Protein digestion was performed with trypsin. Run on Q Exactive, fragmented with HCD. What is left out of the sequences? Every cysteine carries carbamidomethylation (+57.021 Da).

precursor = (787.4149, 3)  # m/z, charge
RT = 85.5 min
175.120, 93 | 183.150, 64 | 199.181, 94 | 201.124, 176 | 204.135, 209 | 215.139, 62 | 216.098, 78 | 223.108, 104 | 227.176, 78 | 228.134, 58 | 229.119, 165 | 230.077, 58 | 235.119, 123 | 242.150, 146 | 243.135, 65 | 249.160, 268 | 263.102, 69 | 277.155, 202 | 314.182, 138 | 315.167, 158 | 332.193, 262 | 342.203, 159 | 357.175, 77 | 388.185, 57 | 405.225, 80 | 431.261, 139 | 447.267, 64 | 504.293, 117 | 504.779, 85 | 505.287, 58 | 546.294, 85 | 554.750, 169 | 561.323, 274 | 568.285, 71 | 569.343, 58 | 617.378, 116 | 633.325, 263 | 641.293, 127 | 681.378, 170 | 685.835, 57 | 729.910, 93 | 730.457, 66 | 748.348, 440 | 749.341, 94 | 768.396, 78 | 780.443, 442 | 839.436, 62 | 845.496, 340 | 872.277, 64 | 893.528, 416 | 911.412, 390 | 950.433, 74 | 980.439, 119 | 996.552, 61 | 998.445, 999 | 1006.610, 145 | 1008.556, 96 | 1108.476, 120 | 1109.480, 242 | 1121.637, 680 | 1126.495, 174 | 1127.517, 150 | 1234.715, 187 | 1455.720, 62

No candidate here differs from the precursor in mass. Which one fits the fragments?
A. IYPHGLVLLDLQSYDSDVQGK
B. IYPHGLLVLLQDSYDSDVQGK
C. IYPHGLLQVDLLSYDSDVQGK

The answer is A, IYPHGLVLLDLQSYDSDVQGK.

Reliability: almost certain
Fragment ions:
  998.445 y(9)
  1121.637 b(10)
  780.443 b(7)
  748.348 y(7)
  893.528 b(8)
  911.412 y(8)
  561.323 b(10)++
  249.160 a(2)
  633.325 y(6)
  332.193 y(3)
  1109.480 y(10)-NH3
  204.135 y(2)
  277.155 b(2)
  1234.715 b(11)
  201.124 internal LD-CO
  1126.495 y(10)
  681.378 b(6)
  554.750 y(10)-H2O++
  229.119 internal LD
  342.203 internal LLD
  315.167 y(3)-NH3
  242.150 internal LQ
  1006.610 b(9)
  431.261 y(4)
  314.182 y(3)-H2O
  235.119 internal PH
  980.439 y(9)-H2O
  504.293 internal PHGLV
  617.378 internal PHGLVL
  199.181 internal LL-CO
  546.294 y(5)
  405.225 internal PHGL
  227.176 internal LL
  216.098 internal QS
  357.175 internal DLQ
  568.285 b(5)
  447.267 b(8)++
  228.134 internal VQ